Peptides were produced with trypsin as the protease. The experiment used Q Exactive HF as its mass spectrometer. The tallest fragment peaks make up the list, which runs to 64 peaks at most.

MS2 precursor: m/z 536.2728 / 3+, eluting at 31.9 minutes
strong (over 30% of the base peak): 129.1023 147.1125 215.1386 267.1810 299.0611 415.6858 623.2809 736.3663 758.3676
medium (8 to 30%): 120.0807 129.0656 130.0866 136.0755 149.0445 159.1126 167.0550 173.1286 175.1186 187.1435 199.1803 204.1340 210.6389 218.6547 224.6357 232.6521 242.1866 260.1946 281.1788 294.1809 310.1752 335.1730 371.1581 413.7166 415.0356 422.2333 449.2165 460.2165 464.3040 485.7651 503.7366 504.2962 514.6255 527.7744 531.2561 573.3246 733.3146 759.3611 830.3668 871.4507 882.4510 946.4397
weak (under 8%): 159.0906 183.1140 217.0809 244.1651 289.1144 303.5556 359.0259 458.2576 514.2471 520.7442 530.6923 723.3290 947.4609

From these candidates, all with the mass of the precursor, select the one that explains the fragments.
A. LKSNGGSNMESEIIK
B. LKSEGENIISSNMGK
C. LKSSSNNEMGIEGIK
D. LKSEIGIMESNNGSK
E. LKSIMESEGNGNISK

Option B. Matches among the b and y ions: 5 for A, 10 for B, 4 for C, 3 for D and 2 for E.

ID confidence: high
What each peak is:
ion	m/z
y1-18	129.1023
y1-17	130.0866
y1	147.1125
y2	204.1340
b2	242.1866
int(SSN)	289.1144
y3	335.1730
y4	449.2165
b4	458.2576
b10-17^2	527.7744
y6	623.2809
y7	736.3663
b7	758.3676
b8	871.4507